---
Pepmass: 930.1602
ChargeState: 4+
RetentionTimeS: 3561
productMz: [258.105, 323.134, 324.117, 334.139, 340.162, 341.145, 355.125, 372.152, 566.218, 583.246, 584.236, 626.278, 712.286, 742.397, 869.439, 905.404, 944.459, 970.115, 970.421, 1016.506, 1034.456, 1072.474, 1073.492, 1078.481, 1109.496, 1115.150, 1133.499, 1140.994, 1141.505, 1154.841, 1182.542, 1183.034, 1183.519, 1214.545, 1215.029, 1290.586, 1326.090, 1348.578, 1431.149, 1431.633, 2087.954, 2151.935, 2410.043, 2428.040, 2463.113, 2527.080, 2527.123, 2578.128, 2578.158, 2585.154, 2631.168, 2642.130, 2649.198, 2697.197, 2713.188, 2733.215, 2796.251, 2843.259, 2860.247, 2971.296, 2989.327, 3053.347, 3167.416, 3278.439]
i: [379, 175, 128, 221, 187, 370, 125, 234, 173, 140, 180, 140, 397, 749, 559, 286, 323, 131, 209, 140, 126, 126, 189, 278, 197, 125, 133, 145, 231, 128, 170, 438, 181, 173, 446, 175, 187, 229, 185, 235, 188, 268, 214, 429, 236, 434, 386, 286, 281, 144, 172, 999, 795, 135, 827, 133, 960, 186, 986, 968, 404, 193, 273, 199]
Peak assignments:
2642.130	y22
2860.247	y24
2971.296	y25-NH3
2796.251	y24-CH4SO
2713.188	y23
2649.198	y23-CH4SO
742.397	y6
2428.040	y20
712.286	b6-H2O
2527.123	y21
258.105	b2
341.145	b3-H2O
944.459	y8
2578.158	y22-CH4SO
2151.935	y18
2463.113	y21-CH4SO
372.152	int. QNE
1141.505	y19(2+) iso1
1348.578	y12
334.139	int. FAD
2410.043	b20-NH3
3053.347	y26-CH4SO
1073.492	y9
2843.259	y24-NH3
584.236	b5-NH3
1214.545	y20(2+)
1140.994	y19(2+)
583.246	b5-H2O
1115.150	b28(3+)
Best hit: EQTQNEQFADVFEEM(+15.99)LREEGM(+15.99)AESDNRPNNK
Confidence: 0.90
Error: +4.4 ppm
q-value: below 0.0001
Protein: J domain-containing protein (SMACR_05979, A0A8S8ZX91)
Protein positions: 154-184
Measured neutral mass: 3716.612 Da
Order taken from the database: E1-Q2, T3-Q7, E14-E19, G20-A22, S24-D25, N26-P28, N29-K31

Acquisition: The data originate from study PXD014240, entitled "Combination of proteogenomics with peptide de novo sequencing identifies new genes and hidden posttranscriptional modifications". The sample was prepared from Sordaria macrospora. Sample details: strain: R19027 (wild type); genotype: wild type; genome: PRJNA391581; material: mycelium; time: 7 days; medium: BMM liquid medium; method: trypsin digestion, pH 8. The peptides come from proteins digested with trypsin.